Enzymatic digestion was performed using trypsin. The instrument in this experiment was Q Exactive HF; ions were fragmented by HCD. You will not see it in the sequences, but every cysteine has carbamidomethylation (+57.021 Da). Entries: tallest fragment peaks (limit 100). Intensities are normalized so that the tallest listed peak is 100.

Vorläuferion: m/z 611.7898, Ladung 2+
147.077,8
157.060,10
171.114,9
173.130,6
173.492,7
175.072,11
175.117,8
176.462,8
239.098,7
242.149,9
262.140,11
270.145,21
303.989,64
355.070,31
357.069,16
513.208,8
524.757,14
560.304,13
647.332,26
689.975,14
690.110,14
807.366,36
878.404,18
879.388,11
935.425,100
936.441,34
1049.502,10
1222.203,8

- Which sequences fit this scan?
  SSLGACSGLQDK
How sure: confident

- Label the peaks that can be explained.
  147.077 is a2, 157.060 is b2-H2O, 171.114 is int(LG), 175.072 is b2, 242.149 is int(LQ), 262.140 is y2, 270.145 is b3-H2O, 524.757 is y10++, 560.304 is y5, 647.332 is y6, 807.366 is y7, 878.404 is y8, 935.425 is y9

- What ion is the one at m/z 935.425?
  m/z: 935.425 | Ion: y9 | Description: the last 9 residues (GACSGLQDK), charge 1+

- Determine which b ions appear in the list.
  b2.

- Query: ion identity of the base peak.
  At m/z 935.425 the ion is y9, which denotes the last 9 residues (GACSGLQDK), charge 1+.